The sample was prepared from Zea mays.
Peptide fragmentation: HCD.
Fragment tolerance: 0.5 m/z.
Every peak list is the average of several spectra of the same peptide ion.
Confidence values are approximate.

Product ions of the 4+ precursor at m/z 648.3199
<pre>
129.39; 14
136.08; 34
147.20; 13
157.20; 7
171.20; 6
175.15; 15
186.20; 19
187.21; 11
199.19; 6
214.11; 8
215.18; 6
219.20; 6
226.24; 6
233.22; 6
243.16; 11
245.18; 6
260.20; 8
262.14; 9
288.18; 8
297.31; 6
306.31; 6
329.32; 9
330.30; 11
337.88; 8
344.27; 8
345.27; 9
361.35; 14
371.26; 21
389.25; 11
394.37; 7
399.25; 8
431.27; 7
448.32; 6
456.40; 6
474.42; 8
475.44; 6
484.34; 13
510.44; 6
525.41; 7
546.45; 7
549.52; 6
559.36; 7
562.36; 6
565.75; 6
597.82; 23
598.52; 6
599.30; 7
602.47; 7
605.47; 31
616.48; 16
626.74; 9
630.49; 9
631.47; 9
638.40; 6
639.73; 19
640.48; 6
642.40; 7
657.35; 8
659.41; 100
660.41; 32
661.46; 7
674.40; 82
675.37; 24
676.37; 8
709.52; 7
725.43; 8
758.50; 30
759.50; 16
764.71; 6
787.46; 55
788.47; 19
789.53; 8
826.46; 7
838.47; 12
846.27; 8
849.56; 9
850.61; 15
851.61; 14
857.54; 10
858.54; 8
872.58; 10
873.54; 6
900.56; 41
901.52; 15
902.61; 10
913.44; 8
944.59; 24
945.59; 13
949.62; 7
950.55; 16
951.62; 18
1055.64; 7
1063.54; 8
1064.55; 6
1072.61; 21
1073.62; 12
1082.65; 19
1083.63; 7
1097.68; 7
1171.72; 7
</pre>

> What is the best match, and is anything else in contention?
  RC(+57.02)NQDILYNQNVQSVVPYHSR (high)

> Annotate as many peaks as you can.
136.08 -> immonium Y; 157.20 -> y1-H2O; 175.15 -> y1; 245.18 -> y2-NH3; 262.14 -> y2; 330.30 -> y5^2; 337.88 -> b5^2; 394.37 -> b6^2; 399.25 -> y3; 431.27 -> b3; 559.36 -> b4; 562.36 -> y4; 642.40 -> y5-NH3; 657.35 -> b5-NH3; 659.41 -> y5; 660.41 -> y5 iso1; 674.40 -> b5; 675.37 -> b5 iso1; 758.50 -> y6; 759.50 -> y6 iso1; 764.71 -> y13^2; 787.46 -> b6; 788.47 -> b6 iso1; 846.27 -> y14^2; 857.54 -> y7; 872.58 -> a7; 900.56 -> b7; 901.52 -> b7 iso1; 944.59 -> y8; 945.59 -> y8 iso1; 1055.64 -> y9-NH3; 1063.54 -> b8; 1064.55 -> b8 iso1; 1072.61 -> y9; 1073.62 -> y9 iso1; 1171.72 -> y10

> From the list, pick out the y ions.
y1, y2, y3, y4, y5, y6, y7, y8, y9, y10, y13 and y14.